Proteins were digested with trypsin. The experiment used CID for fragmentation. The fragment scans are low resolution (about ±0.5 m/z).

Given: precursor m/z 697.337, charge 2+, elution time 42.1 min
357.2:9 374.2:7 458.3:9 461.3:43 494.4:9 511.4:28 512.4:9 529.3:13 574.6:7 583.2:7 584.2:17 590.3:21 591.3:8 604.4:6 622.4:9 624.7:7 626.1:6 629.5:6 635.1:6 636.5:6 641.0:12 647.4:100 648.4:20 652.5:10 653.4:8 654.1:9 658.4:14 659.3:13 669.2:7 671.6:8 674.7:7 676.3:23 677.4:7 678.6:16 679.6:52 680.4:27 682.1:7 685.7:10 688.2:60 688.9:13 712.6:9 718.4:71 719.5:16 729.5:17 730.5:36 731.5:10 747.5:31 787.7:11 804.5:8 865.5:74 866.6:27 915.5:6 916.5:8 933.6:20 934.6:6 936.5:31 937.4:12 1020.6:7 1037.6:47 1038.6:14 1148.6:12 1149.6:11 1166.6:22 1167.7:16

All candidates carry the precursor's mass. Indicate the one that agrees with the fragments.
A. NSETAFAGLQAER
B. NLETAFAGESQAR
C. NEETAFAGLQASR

Answer: B, NLETAFAGESQAR.

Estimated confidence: 99%
Ions assigned: 647.4 (y_6), 865.5 (y_8), 718.4 (y_7), 688.2 (precursor-18^2+), 1037.6 (y_10), 461.3 (y_4), 936.5 (y_9), 747.5 (b_7), 511.4 (b_5-18), 866.6 (y_8 13C), 676.3 (b_6), 1166.6 (y_11), 590.3 (y_5), 648.4 (y_6 13C), 933.6 (b_9), 729.5 (b_7-18), 719.5 (y_7 13C), 1167.7 (y_11 13C), 1038.6 (y_10 13C), 658.4 (b_6-18), 529.3 (b_5), 1148.6 (b_11), 937.4 (y_9 13C), 357.2 (b_3), 458.3 (b_4), 804.5 (b_8), 916.5 (b_9-17), 591.3 (y_5 13C), 374.2 (y_3), 677.4 (b_6 13C), 629.5 (y_6-18), 915.5 (b_9-18), 934.6 (b_9 13C)